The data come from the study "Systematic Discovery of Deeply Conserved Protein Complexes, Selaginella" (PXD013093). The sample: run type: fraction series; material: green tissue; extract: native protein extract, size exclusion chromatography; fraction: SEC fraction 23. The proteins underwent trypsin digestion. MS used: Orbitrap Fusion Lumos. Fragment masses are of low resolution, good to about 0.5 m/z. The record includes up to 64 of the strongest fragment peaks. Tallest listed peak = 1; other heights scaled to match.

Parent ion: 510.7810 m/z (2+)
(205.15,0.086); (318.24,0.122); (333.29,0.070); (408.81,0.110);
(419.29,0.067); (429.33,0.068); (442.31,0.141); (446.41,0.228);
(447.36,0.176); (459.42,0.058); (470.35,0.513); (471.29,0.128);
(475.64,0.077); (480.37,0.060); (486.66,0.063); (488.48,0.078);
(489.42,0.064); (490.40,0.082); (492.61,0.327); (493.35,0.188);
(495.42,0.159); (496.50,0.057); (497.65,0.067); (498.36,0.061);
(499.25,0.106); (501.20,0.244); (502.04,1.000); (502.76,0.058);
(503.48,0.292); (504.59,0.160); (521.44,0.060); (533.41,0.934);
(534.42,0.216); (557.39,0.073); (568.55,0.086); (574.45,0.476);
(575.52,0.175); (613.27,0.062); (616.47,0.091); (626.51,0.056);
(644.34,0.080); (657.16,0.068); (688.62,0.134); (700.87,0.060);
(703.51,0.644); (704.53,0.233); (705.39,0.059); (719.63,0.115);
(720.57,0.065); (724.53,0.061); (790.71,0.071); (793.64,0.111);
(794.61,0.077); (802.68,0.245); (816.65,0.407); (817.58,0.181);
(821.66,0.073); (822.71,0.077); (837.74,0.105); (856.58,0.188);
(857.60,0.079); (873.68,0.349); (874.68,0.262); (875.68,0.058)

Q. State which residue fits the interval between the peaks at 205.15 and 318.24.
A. Difference 113.09, in line with leucine or isoleucine (L/I) (residue mass 113.08).

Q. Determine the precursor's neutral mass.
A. 1019.547 Da, found by subtracting 1.00728 from the m/z and multiplying the difference by 2.

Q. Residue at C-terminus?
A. The residue is lysine (K).

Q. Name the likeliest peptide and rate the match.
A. FGLEAGLWK
ID confidence: high

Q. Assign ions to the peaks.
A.
b2	205.15
b3	318.24
y2	333.29
y7^2	408.81
y3	446.41
a5	490.40
precursor-18^2	502.04
y4	503.48
y5	574.45
b7	688.62
y6	703.51
y6+i	704.53
y7	816.65
y7+i	817.58
b8-18	856.58
b8-18+i	857.60
y8	873.68

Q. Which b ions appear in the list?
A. b2, b3 and b7.

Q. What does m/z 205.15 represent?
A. At m/z 205.15 the ion is b2, which denotes the first 2 residues (FG), charge 1+.

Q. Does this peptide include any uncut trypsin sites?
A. There are none.

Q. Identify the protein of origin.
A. DUF1279 domain-containing protein (SELMODRAFT_105406, D8S030), residues 29 to 37 (not unique: other genes encoding it, 1).